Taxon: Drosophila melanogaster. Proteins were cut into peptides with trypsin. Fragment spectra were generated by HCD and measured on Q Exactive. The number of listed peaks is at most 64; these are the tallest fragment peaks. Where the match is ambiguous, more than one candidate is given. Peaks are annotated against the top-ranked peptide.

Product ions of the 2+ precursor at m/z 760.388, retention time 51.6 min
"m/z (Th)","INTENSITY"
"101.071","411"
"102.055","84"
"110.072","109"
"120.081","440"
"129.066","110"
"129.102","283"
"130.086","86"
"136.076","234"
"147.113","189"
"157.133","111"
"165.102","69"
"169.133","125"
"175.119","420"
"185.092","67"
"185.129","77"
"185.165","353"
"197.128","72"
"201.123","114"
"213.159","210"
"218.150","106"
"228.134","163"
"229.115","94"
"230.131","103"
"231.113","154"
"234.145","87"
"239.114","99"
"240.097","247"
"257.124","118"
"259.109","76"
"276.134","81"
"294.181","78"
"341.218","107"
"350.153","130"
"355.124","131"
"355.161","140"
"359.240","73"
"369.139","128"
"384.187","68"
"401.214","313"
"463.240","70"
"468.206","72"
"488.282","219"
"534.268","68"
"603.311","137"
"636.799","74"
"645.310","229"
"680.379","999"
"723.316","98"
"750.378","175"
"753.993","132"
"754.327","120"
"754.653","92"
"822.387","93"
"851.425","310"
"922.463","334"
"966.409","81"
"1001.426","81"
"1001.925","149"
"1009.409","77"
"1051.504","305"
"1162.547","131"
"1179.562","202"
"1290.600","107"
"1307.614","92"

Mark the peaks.
120.081 is imm. F, 175.119 is y1, 101.071 is imm. Q, 185.165 is a2, 922.463 is y8, 851.425 is y7, 1051.504 is y9, 645.310 is y11-H2O²⁺, 488.282 is y4, 213.159 is b2, 1179.562 is y10, 750.378 is y6, 603.311 is y5, 1162.547 is y10-NH3, 341.218 is b3, 1290.600 is y11-NH3, 1307.614 is y11, 102.055 is imm. E, 359.240 is y3

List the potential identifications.
IVQQEATFDELAR
Estimated probability: 0.99
Could also be: n/a

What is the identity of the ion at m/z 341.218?
mz=341.218; ion=b3; description=the first 3 residues (IVQ), charge 1+

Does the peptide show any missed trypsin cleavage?
Missed cleavages: none.

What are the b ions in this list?
b2 and b3.